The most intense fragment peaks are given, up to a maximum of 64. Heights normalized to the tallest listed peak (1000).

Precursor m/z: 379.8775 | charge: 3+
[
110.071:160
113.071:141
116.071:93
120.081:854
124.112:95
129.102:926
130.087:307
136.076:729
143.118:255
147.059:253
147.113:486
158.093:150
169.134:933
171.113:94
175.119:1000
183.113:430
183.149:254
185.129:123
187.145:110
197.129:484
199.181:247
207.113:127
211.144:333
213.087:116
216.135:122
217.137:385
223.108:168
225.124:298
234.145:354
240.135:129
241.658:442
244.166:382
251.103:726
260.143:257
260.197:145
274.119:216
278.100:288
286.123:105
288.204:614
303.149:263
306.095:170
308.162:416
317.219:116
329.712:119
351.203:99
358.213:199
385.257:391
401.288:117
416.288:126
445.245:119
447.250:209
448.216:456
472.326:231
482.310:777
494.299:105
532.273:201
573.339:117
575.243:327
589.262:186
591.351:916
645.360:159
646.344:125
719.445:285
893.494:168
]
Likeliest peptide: LMC[+71.0371]KPIFSK, 0.90
Elemental formula: C52H88N12O12S2; Share of listed intensity explained: 28%; Bond coverage: 6 of 8; Organism: Homo sapiens
Peak identities: Imm-F (120.081); y1-18 (129.102); y1-17 (130.087); y1 (147.113); y2-18 (216.135); a2 (217.137); y2 (234.145); int. PIF (358.213); int. PIFS (445.245); y7(2+) (447.250); y4 (494.299); y5-18 (573.339); y5 (591.351); y6 (719.445); y7 (893.494)

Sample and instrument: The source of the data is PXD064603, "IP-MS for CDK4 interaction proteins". The origin of the sample is Homo sapiens. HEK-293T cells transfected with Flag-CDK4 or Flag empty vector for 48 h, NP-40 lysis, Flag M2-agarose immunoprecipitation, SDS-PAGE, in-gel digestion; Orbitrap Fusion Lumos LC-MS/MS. Digestion protease: trypsin. Instrument: Orbitrap Fusion Lumos; fragmentation: HCD.